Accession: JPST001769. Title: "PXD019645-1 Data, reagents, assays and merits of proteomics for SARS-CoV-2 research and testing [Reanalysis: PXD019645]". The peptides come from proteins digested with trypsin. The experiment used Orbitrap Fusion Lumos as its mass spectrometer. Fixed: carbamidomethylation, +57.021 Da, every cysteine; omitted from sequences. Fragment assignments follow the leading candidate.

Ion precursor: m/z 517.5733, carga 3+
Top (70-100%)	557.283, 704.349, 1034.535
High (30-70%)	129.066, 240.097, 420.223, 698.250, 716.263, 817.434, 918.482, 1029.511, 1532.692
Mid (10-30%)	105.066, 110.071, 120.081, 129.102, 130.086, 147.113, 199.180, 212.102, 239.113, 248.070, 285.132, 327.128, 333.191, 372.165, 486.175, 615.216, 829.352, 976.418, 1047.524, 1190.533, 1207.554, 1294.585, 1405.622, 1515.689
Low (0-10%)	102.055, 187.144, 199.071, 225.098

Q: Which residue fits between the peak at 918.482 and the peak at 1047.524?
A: Observed difference: 129.042. Matching residue: glutamate (E). Residue mass: 129.043.

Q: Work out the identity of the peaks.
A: 147.113 -> y1 +K; 333.191 -> y2 +W; 420.223 -> y3 +S; 557.283 -> y4 +H; 704.349 -> y5 +F; 817.434 -> y6 +L; 918.482 -> y7 +T; 1047.524 -> y8 +E; 1207.554 -> y9 +C; 1294.585 -> y10 +S; 129.102 -> y1-H2O; 130.086 -> y1-NH3; 1029.511 -> y8-H2O; 1190.533 -> y9-NH3; 1405.622 -> y11-NH3; 239.113 -> b2-H2O; 240.097 -> b2-NH3; 327.128 -> b3-NH3; 486.175 -> b4-H2O; 615.216 -> b5-H2O; 716.263 -> b6-H2O; 829.352 -> b7-H2O; 976.418 -> b8-H2O; 225.098 -> int. HS; 248.070 -> int. SC; 285.132 -> int. FH; 372.165 -> int. FHS; 102.055 -> immonium E; 110.071 -> immonium H; 120.081 -> immonium F

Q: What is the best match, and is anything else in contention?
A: QQSCETLFHSWK (confidence 99%)

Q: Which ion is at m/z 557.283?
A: The ion y4 gives the peak at m/z 557.283; it corresponds to the last 4 residues (HSWK), charge 1+.

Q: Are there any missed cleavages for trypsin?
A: Missed sites: 0.

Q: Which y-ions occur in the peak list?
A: y1, y2, y3, y4, y5, y6, y7, y8, y9 and y10.

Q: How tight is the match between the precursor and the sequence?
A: With a calculated m/z of 517.5734, the error comes to -0.2 ppm.